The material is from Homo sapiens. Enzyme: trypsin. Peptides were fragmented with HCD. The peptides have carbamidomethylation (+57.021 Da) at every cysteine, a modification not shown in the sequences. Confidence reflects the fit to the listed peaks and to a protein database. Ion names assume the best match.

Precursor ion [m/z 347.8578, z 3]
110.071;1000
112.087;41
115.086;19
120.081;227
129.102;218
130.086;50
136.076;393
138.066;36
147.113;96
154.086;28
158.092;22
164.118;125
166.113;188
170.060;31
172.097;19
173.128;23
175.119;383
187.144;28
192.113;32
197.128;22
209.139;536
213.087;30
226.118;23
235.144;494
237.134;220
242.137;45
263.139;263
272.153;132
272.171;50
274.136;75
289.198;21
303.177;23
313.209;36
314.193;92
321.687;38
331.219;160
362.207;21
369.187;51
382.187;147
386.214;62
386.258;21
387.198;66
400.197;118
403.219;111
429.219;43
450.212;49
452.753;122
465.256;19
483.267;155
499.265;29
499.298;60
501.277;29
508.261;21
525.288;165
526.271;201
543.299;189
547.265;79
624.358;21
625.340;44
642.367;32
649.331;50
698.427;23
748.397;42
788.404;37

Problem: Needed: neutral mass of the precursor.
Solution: In daltons, 1040.552, from (m/z − 1.00728) × 3.

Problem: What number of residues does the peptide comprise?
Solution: Number of residues: 8.

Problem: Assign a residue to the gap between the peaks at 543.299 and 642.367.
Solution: The step is 99.068; valine (V) has residue mass 99.068 and matches it.

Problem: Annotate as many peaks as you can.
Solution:
- 110.071: imm. H
- 112.087: imm. R-NH3
- 136.076: imm. Y
- 158.092: y1-NH3
- 166.113: y2++
- 175.119: y1
- 197.128: internal VP
- 209.139: a2
- 213.087: internal PD
- 235.144: internal VY-CO
- 237.134: b2
- 263.139: internal VY
- 272.153: y4++
- 313.209: y2-H2O
- 314.193: y2-NH3
- 321.687: y5++
- 331.219: y2
- 362.207: internal VYV
- 369.187: internal PDR
- 382.187: b3-H2O
- 400.197: b3
- 403.219: y6++
- 429.219: y3-NH3
- 452.753: y7++
- 499.265: b4
- 525.288: y4-H2O
- 526.271: y4-NH3
- 543.299: y4
- 624.358: y5-H2O
- 625.340: y5-NH3
- 642.367: y5
- 788.404: y6-NH3

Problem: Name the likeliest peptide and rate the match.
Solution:
1. HVYVPDRR (secure, 99%)

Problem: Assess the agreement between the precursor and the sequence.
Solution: Error 0.0 ppm vs. calculated m/z 347.8578.

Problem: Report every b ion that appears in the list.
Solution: b2, b3 and b4.

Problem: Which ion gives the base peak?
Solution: Ion: imm. H. m/z: 110.071. Corresponds to the immonium ion of histidine.